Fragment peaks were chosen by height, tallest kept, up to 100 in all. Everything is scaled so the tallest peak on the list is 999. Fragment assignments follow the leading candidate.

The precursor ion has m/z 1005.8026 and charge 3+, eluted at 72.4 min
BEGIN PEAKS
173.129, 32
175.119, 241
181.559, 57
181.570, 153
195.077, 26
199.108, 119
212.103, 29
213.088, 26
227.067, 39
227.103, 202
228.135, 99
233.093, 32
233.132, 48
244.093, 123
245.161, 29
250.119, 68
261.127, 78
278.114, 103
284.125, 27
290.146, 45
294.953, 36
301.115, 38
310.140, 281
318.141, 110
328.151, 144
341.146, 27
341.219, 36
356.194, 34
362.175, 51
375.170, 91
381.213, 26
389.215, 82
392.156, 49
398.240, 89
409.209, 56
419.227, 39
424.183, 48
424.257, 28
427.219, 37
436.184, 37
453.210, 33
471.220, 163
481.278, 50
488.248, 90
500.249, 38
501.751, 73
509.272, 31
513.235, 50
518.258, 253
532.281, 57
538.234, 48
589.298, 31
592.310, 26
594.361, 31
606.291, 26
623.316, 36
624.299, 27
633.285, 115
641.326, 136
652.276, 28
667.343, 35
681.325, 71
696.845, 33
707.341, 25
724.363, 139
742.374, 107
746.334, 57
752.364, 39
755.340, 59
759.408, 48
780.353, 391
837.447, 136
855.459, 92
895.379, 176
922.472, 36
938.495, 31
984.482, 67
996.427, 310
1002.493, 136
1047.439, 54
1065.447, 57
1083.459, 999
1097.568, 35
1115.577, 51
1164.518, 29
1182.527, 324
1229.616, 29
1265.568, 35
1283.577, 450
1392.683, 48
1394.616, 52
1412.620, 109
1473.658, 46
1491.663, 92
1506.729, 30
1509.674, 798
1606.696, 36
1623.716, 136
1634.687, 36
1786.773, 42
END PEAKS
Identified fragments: y1 (175.119), y2 (290.146), y3 (389.215), y4 (518.258), y5 (633.285), y6 (780.353), y7 (895.379), y8 (996.427), y9 (1083.459), y10 (1182.527), y11 (1283.577), y12 (1412.620), y13 (1509.674), y13^2+ (755.340), y14 (1623.716), y15 (1786.773), b2 (244.093), b3 (301.115), b4 (471.220), b5 (641.326), b6 (742.374), b7 (855.459), b8 (1002.493), b8^2+ (501.751), b9 (1115.577), b10 (1229.616), b11 (1392.683), b11^2+ (696.845), b12 (1506.729), y4-18 (500.249), y9-18 (1065.447), y10-18 (1164.518), y11-18 (1265.568), y12-18 (1394.616), y13-18 (1491.663), y13-18^2+ (746.334), y14-17 (1606.696), b2-17 (227.067), b4-18 (453.210), b5-18 (623.316), b5-17 (624.299), b6-18 (724.363), b7-18 (837.447), b7-18^2+ (419.227), b8-64 (938.495), b8-18 (984.482), b9-18 (1097.568), int PE-28 (199.108), int NP (212.103), int PE (227.103), int GK[Acetyl] (228.135), int IM[Oxidation]-28 (233.132), int NY-28 (250.119), int IM[Oxidation] (261.127), int NY (278.114), int PET-18 (310.140), int PET (328.151), int NPE (341.146), int K[Acetyl]K[Acetyl] (341.219), int QGK[Acetyl] (356.194), int TIM[Oxidation] (362.175), int M[Oxidation]IN (375.170), int NYN (392.156), int GK[Acetyl]K[Acetyl] (398.240), int PETV (427.219), int K[Acetyl]TIM[Oxidation] (532.281), int M[Oxidation]INY (538.234)
Leading candidate: DQGK[Acetyl]K[Acetyl]TIM[Oxidation]INYNPETVSTDFDEVDR (fairly high, 90%)
Mods: acetylation on K4, acetylation on K5 and oxidation on M8
Theoretical neutral mass: 3014.3815 Da
Precursor error: +1.5 ppm
Explained intensity: 85%
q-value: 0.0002
From protein: Carbamoyl phosphate synthase arginine-specific large chain (CPA2, P03965)
Observed mass: 3014.386 Da
Stretches of unproven order: D1-Q2

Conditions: Biological source: Saccharomyces cerevisiae. Conditions of this sample: material: cells; medium: medium lacking leucine and uracil. Proteolytic enzyme: trypsin. Mass spectrometer: Orbitrap Eclipse. Fragmentation method: HCD.